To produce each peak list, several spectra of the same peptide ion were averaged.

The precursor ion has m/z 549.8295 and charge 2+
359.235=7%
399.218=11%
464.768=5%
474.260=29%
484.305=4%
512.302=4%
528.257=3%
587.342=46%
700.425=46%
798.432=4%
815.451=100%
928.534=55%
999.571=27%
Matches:
#1 VAIDLIDAIR - 0.99
Molecular formula: C49H87N13O15 | Calculated monoisotopic mass: 1097.6445 Da | Backbone bonds with an ion: 7 of 9 | Order not shown by the fragments: A8-R10
Marked peaks: 815.451: y7; 928.534: y8; 700.425: y6; 587.342: y5; 474.260: y4; 999.571: y9; 399.218: b4; 359.235: y3; 464.768: y8²⁺; 798.432: y7-NH3; 484.305: a5; 512.302: b5

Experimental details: The sample derives from Zea mays. Frag. method: CID.